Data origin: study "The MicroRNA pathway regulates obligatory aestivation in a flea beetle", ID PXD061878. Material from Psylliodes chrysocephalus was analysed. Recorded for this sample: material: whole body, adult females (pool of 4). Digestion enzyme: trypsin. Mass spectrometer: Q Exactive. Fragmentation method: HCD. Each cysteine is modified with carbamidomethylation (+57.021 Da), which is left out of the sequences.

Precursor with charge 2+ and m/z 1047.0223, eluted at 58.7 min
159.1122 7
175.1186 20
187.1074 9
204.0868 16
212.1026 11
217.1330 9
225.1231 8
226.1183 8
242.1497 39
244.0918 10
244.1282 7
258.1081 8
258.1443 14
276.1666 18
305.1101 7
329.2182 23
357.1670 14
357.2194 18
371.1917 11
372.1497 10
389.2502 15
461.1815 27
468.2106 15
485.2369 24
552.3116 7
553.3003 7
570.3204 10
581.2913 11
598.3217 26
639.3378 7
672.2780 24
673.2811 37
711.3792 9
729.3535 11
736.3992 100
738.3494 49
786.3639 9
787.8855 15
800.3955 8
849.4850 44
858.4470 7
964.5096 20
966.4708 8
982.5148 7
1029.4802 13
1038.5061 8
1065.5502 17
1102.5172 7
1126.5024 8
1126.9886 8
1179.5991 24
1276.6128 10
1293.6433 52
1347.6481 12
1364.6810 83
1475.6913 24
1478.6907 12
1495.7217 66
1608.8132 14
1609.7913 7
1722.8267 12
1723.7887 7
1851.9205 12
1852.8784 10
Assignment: LQENLMANNTDLPSYLTR
Confidence in the match: very high, 99%
Close rivals: none
Mods: none
Elemental formula: C89H145N25O31S
Calculated monoisotopic mass: 2092.0259 Da
Backbone bonds with an ion: 15 of 17
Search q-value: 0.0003
From protein: V-type proton ATPase subunit C (PSYICH_LOCUS14409, A0A9P0D8M1)
Organism: Psylliodes chrysocephalus
Order not fixed by the main ion series: L1-Q2, P13-S14
Annotation:
159.1122 7 <unassigned>
175.1186 20 <y1>
187.1074 9 <unassigned>
204.0868 16 <unassigned>
212.1026 11 <unassigned>
217.1330 9 <unassigned>
225.1231 8 <b2-NH3>
226.1183 8 <unassigned>
242.1497 39 <b2>
244.0918 10 <int. EN>
244.1282 7 <unassigned>
258.1081 8 <int. QE>
258.1443 14 <unassigned>
276.1666 18 <y2>
305.1101 7 <unassigned>
329.2182 23 <unassigned>
357.1670 14 <unassigned>
357.2194 18 <unassigned>
371.1917 11 <b3>
372.1497 10 <int. QEN>
389.2502 15 <y3>
461.1815 27 <unassigned>
468.2106 15 <b4-NH3>
485.2369 24 <b4>
552.3116 7 <y4>
553.3003 7 <unassigned>
570.3204 10 <a5>
581.2913 11 <b5-NH3>
598.3217 26 <b5>
639.3378 7 <unassigned>
672.2780 24 <unassigned>
673.2811 37 <unassigned>
711.3792 9 <unassigned>
729.3535 11 <b6>
736.3992 100 <y6>
738.3494 49 <unassigned>
786.3639 9 <unassigned>
787.8855 15 <unassigned>
800.3955 8 <b7>
849.4850 44 <y7>
858.4470 7 <unassigned>
964.5096 20 <y8>
966.4708 8 <unassigned>
982.5148 7 <unassigned>
1029.4802 13 <unassigned>
1038.5061 8 <p-NH3^2+>
1065.5502 17 <y9>
1102.5172 7 <unassigned>
1126.5024 8 <unassigned>
1126.9886 8 <unassigned>
1179.5991 24 <y10>
1276.6128 10 <y11-NH3>
1293.6433 52 <y11>
1347.6481 12 <y12-NH3>
1364.6810 83 <y12>
1475.6913 24 <unassigned>
1478.6907 12 <y13-NH3>
1495.7217 66 <y13>
1608.8132 14 <y14>
1609.7913 7 <unassigned>
1722.8267 12 <unassigned>
1723.7887 7 <unassigned>
1851.9205 12 <unassigned>
1852.8784 10 <unassigned>